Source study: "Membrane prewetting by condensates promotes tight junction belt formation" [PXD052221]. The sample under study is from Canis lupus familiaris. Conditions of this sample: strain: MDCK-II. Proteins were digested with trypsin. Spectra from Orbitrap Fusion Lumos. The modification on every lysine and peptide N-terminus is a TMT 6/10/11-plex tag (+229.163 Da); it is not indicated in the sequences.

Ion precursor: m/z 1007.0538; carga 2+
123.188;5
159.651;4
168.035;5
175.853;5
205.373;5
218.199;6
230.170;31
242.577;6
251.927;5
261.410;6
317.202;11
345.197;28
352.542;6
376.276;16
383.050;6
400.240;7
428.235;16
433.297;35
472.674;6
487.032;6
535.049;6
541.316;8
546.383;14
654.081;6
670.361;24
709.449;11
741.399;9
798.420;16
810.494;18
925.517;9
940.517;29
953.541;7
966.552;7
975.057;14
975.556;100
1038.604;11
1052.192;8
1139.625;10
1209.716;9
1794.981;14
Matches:
  DM[+15.9949]LEAGILDTYLGK [secure, 99%]
Modified residues: oxidation on M2; Mass error: +1.2 ppm; Intensity explained: 50%; Backbone bonds with an ion: 8 of 13; Precursor neutral mass: 2012.093 Da; Residues the ladder does not order: M2-I7
Peaks accounted for: y2 = 433.297, intact tag = 230.170, b1 = 345.197, b4-64 = 670.361, y5 = 810.494, b6-64 = 798.420, b2-64 = 428.235, y1 = 376.276, y3 = 546.383, precursor-64^2+ = 975.057, y4 = 709.449, a1 = 317.202, y7 = 1038.604, b5-64 = 741.399, y6 = 925.517, b3-64 = 541.316